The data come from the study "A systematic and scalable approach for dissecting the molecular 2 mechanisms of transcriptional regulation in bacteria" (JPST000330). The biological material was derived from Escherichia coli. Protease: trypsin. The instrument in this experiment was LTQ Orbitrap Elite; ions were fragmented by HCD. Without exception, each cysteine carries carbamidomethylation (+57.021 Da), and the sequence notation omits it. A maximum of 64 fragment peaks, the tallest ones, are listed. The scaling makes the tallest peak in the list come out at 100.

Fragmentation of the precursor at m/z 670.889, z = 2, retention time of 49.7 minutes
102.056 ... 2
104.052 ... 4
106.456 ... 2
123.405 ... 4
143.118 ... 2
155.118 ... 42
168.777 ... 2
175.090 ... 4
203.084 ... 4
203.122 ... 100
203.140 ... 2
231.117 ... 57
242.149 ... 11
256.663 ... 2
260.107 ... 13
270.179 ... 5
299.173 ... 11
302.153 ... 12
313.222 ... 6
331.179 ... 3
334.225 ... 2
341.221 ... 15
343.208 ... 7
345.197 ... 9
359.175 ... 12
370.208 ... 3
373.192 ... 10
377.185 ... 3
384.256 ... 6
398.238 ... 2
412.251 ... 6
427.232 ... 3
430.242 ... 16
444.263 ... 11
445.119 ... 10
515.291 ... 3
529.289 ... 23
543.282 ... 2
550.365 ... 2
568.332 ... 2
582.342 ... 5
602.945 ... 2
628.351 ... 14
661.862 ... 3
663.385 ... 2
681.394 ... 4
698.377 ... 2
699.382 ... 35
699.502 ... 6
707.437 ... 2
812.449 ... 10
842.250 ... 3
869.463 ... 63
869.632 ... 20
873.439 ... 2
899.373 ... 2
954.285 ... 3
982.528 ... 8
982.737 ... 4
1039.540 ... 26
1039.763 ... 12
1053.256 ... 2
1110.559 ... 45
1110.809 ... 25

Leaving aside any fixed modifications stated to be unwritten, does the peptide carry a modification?
Yes - a heavy SILAC label on K14.

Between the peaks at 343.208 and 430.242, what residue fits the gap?
The gap equals 87.034 and corresponds to serine (S), which has a residue mass of 87.032.

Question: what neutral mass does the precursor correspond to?
1339.763 Da. Working: subtract the proton mass 1.00728 from the m/z, then multiply by 2.

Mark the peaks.
104.052: imm M, 203.122: a2, 231.117: b2, 242.149: internal-AGL, 260.107: internal-MAG, 270.179: internal-AVV, 299.173: internal-AGLG, 302.153: b3, 331.179: a4, 341.221: internal-GLGI, 343.208: y3, 359.175: b4, 373.192: internal-MAGL, 398.238: y8-NH3²⁺, 430.242: y4, 529.289: b6, 681.394: y7-H2O

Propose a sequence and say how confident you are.
VMAGLGIAVVSTSK[Label:13C(6)15N(2)]
How sure: 99%
Competing matches: -